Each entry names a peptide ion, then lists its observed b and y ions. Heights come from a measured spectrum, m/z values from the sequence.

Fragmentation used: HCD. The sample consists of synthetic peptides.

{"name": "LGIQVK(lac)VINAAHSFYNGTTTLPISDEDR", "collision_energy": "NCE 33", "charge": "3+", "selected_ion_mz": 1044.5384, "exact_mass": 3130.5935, "mzs": [171.113, 175.119, 284.197, 290.146, 412.255, 419.188, 511.324, 621.247, 711.440, 734.332, 810.508, 831.384, 944.468, 976.953, 993.526, 1045.516, 1105.011, 1146.564, 1161.553, 1211.088, 1247.611, 1304.633, 1311.146, 1360.680, 1418.676, 1581.739, 1728.807, 1815.840], "intensities": [7, 43, 12, 7, 17, 23, 11, 17, 10, 5, 6, 100, 16, 7, 4, 25, 4, 15, 7, 4, 8, 47, 11, 10, 13, 9, 9, 7], "label": ["b2+", "y1+", "b3+", "y2+", "b4+", "y3+", "b5+", "y5+", "b6+", "y6+", "b7+", "y7+", "y8+", "y17++", "b18++", "y9+", "y20++", "y10+", "y21++", "y22++", "y11+", "y12+", "y23++", "y24++", "y13+", "y14+", "y15+", "y16+"]}

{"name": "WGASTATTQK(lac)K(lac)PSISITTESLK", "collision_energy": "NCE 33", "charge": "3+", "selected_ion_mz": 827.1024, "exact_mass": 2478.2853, "mzs": [147.113, 244.108, 260.197, 315.145, 347.229, 402.177, 476.271, 503.225, 574.262, 577.319, 588.330, 675.310, 678.367, 688.388, 776.357, 791.451, 878.483, 904.416, 991.567, 1078.599, 1104.532, 1175.652, 1304.648, 1375.768], "intensities": [6, 7, 3, 4, 11, 2, 3, 1, 2, 7, 9, 2, 19, 3, 2, 8, 31, 5, 10, 14, 11, 100, 2, 7], "label": ["y1+", "b2+", "y2+", "b3+", "y3+", "b4+", "y4+", "b5+", "b6+", "y5+", "y11++", "b7+", "y6+", "y12++", "b8+", "y7+", "y8+", "b9+", "y9+", "y10+", "b10+", "y11+", "b11+", "y12+"]}

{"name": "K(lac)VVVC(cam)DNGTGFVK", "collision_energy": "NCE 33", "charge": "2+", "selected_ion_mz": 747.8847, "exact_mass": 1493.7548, "mzs": [147.113, 246.181, 300.192, 393.250, 399.260, 450.271, 498.329, 551.319, 608.340, 722.383, 837.410, 1249.588], "intensities": [11, 8, 100, 6, 72, 20, 5, 8, 16, 28, 22, 1], "label": ["y1+", "y2+", "b2+", "y3+", "b3+", "y4+", "b4+", "y5+", "y6+", "y7+", "y8+", "b11+"]}

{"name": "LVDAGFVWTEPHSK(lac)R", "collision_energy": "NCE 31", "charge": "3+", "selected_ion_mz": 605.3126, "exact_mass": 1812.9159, "mzs": [175.119, 213.160, 300.167, 328.187, 348.693, 399.224, 413.214, 462.267, 463.738, 556.778, 599.326, 603.314, 696.379, 702.382, 708.357, 743.875, 801.389, 820.409, 825.421, 926.469, 989.509, 1112.548, 1211.617, 1415.707], "intensities": [98, 100, 34, 32, 7, 13, 6, 26, 4, 25, 12, 1, 88, 7, 11, 13, 18, 3, 31, 55, 2, 78, 16, 2], "label": ["y1+", "b2+", "y4++", "b3+", "y5++", "b4+", "y6++", "y3+", "y7++", "y8++", "y4+", "b6+", "y5+", "b7+", "y11++", "y12++", "y13++", "b14++", "y6+", "y7+", "b9+", "y8+", "y9+", "y11+"]}

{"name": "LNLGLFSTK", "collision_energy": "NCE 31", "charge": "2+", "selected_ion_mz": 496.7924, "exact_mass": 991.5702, "mzs": [147.113, 228.134, 248.160, 335.193, 398.240, 440.250, 482.261, 595.345, 652.366, 765.451, 879.493], "intensities": [62, 100, 11, 28, 5, 4, 26, 9, 39, 64, 18], "label": ["y1+", "b2+", "y2+", "y3+", "b4+", "y8++", "y4+", "y5+", "y6+", "y7+", "y8+"]}

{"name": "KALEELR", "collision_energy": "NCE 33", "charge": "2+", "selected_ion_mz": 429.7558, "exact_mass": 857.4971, "mzs": [175.119, 200.139, 288.203, 417.246, 546.288, 659.372], "intensities": [100, 3, 50, 11, 12, 18], "label": ["y1+", "b2+", "y2+", "y3+", "y4+", "y5+"]}

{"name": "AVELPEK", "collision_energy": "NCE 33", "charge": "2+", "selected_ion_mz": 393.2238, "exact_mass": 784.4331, "mzs": [147.113, 171.113, 276.155, 300.155, 373.208, 486.292, 615.335, 714.403], "intensities": [27, 18, 11, 2, 100, 16, 15, 2], "label": ["y1+", "b2+", "y2+", "b3+", "y3+", "y4+", "y5+", "y6+"]}

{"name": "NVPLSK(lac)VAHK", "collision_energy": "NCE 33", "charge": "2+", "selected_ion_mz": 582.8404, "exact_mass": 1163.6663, "mzs": [147.113, 214.119, 284.172, 311.171, 355.209, 427.758, 454.277, 476.285, 654.393, 741.425, 854.509, 951.562], "intensities": [15, 21, 10, 3, 9, 3, 7, 95, 7, 48, 19, 100], "label": ["y1+", "b2+", "y2+", "b3+", "y3+", "y7++", "y4+", "y8++", "y5+", "y6+", "y7+", "y8+"]}